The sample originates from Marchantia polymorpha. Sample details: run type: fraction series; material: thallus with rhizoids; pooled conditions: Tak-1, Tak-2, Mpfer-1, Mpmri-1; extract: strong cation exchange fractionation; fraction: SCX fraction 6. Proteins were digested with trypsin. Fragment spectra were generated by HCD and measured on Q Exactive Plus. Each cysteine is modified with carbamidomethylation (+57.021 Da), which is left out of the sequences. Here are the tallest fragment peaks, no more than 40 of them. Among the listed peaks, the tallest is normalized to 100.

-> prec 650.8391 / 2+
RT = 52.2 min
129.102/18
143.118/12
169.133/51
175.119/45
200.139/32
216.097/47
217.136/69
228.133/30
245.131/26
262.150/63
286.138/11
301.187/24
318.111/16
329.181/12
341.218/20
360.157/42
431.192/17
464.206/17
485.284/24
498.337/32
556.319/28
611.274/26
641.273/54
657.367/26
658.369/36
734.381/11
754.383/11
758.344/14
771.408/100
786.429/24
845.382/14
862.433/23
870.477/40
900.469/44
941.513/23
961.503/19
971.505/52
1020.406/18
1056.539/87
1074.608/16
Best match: LMDAVNTAGGPVR (high, 99%)
Modified residues: none
Elemental formula: C54H93N17O18S
Monoisotopic mass: 1299.6605 Da
Precursor mass error: +2.4 ppm
Bond coverage: 8 of 12
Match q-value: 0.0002
Precursor neutral mass: 1299.664 Da
Peak identities:
y1 175.12
y5 485.28
y6 556.32
y7 657.37
y8 771.41
y9 870.48
y10 941.51
y11 1056.54
b2 245.13
b3 360.16
b4 431.19
y8-NH3 754.38
a2 217.14
int DAV 286.14
int MDA 318.11
Apparently also in the isolation window: GTGLANQCPIIR, 2+, precursor 650.35. Ions: b3 216.10, b4 329.18, y4 498.34, y5 658.37, y6 786.43, y7 900.47, y8 971.51